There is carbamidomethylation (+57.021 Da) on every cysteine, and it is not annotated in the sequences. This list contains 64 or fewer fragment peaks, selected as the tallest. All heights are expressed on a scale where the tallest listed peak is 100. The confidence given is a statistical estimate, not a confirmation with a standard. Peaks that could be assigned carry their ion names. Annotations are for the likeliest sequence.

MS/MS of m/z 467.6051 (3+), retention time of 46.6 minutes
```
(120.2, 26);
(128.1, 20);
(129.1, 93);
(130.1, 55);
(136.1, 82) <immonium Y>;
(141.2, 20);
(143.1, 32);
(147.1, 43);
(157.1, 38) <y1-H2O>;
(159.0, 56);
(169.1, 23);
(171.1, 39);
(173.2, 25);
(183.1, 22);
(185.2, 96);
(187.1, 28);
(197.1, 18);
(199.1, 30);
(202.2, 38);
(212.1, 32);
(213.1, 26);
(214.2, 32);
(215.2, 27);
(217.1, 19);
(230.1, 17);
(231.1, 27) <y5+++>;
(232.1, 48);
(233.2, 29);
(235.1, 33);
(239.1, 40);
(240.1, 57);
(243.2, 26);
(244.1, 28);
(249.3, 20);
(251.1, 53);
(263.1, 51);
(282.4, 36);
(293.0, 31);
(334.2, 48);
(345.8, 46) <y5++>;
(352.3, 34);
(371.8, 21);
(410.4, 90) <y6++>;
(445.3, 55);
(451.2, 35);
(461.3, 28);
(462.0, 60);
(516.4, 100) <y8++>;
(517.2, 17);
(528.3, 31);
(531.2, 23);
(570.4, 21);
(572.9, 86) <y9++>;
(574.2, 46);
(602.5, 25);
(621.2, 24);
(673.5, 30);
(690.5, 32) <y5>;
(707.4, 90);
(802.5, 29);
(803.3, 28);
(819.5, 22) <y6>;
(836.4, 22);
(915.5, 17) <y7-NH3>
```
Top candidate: QQLVIEVYRPR - 99%
Modified residues: none; Formula: C63H105N19O17; Calculated mass: 1399.7936 Da; Cleavages seen: 4 of 10; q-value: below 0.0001; Observed mass: 1399.793 Da; Residues whose order the peaks leave open: V4-I5, V7-R11

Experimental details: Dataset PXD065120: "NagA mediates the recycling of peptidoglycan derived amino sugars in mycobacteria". Organism of origin: Mycolicibacterium smegmatis. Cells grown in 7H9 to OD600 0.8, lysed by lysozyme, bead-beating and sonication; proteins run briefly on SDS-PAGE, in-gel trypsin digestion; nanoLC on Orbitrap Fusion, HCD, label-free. Experimental condition: material: whole cells; medium: Middlebrook 7H9; time: mid-exponential phase (OD600 0.8); genotype: nagA deletion mutant. The digest was prepared with trypsin. Spectra from Orbitrap Fusion. Low-resolution MS/MS; allow 0.5 m/z on fragment masses.